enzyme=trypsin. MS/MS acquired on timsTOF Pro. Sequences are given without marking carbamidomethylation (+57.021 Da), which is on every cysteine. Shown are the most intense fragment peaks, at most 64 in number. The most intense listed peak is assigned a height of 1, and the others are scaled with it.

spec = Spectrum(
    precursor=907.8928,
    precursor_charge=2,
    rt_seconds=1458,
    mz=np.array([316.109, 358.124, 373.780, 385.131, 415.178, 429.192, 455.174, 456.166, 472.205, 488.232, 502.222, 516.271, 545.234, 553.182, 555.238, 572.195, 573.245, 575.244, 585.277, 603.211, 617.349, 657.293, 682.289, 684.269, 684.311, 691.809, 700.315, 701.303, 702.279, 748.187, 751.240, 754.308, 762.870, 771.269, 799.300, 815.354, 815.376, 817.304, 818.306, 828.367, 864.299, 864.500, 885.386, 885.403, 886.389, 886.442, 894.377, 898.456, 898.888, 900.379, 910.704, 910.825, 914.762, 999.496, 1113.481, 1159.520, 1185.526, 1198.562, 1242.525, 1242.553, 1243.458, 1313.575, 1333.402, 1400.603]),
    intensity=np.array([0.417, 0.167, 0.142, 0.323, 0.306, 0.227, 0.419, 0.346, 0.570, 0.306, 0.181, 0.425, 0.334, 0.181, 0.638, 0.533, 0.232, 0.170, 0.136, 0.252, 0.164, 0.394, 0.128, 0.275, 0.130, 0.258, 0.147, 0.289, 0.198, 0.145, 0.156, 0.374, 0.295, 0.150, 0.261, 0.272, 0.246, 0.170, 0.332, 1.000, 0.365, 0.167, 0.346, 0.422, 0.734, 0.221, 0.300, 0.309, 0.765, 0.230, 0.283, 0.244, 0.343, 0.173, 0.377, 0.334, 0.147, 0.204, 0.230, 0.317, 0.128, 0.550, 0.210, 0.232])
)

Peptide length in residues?
Residues: 17.

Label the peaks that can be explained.
472.205 y3 +HCR, 585.277 y4 +L, 700.315 y5 +D, 828.367 y7 +GA, 885.403 y8 +G, 1113.481 y10 +DL, 1242.553 y11 +E, 1313.575 y12 +A, 657.293 y12++, 1400.603 y13 +S, 316.109 b3 +GEE, 415.178 b4 +V, 573.245 b6 +SA, 702.279 b7 +E, 817.304 b8 +D, 455.174 y3-NH3, 682.289 y5-H2O, 754.308 y6-NH3, 691.809 y13-H2O++, 555.238 b6-H2O, 684.269 b7-H2O, 799.300 b8-H2O, 898.888 p-H2O++, 429.192 int AEDL

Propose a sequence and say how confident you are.
GEEVSAEDLGGADLHCR
Certainty: very high

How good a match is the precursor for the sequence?
The error is -10.5 ppm relative to the theoretical m/z of 907.9023.